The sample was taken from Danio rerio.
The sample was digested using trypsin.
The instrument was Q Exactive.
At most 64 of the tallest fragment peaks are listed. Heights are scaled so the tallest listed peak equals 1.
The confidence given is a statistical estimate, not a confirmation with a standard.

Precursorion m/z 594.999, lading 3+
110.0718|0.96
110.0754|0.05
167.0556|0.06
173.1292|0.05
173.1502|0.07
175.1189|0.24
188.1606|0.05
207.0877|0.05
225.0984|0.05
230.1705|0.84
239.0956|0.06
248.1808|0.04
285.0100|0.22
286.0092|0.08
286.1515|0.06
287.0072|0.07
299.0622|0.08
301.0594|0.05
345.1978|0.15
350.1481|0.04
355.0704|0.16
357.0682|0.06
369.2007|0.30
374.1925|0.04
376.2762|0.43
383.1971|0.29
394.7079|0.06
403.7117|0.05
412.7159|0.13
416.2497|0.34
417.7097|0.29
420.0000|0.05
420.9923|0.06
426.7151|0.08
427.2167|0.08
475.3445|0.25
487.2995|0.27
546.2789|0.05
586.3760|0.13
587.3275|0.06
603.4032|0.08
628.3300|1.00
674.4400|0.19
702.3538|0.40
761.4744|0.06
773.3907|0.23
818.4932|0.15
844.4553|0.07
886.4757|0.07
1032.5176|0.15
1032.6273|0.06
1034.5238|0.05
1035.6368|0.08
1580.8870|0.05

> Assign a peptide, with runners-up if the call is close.
(tmt)-WPDHSLGSAQVK(tmt)
Chance of being right: 0.99
Close rivals: n/a

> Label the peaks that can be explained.
110.0718	imm(H)
207.0877	int(HS-H2O)
225.0984	int(HS)
230.1705	whole tag
350.1481	int(PDH)
374.1925	b4-H2O++
376.2762	y1
383.1971	b4++
416.2497	b1
417.7097	b5-H2O++
426.7151	b5++
427.2167	b5++ isotope
475.3445	y2
546.2789	b8-H2O++
586.3760	y3-NH3
603.4032	y3
628.3300	b3
674.4400	y4
761.4744	y5
818.4932	y6

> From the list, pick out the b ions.
b1, b3, b4 and b5.

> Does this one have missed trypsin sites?
None were missed.

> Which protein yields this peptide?
Hemoglobin, alpha adult 2 isoform X1 (hbaa2, A0AC58IQ12), residues 79 to 90.